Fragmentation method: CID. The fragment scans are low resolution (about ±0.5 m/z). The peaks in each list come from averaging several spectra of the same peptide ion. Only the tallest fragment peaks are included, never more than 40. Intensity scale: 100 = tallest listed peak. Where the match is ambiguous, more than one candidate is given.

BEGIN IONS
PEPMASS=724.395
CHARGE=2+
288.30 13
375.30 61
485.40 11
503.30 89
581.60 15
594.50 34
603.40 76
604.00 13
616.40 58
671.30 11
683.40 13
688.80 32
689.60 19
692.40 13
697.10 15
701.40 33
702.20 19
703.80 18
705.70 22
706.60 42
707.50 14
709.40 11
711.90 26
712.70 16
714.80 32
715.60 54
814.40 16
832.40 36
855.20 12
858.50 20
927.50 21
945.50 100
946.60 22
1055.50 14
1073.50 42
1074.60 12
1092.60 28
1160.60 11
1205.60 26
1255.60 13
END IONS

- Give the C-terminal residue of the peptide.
  It is arginine (R).

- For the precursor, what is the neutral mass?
  Evaluating 2 × (m/z − 1.00728) gives 1446.775 Da.

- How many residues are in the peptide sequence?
  Residues: 12.

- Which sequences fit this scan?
  IELM[Oxidation]SELLQSIR (0.99)

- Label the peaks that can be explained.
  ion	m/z
y2	288.30
y3	375.30
y4 or b4	503.30
y10-H2O(2+)	594.50
y10(2+)	603.40
y5	616.40
b6-H2O	701.40
parent-H2O(2+)	715.60
b7-H2O	814.40
b7	832.40
y7	858.50
b8-H2O or y8-H2O	927.50
y8	945.50
y8 isotope	946.60
b9-H2O	1055.50
b9	1073.50
y9	1092.60
b10	1160.60
y10	1205.60
b11-H2O	1255.60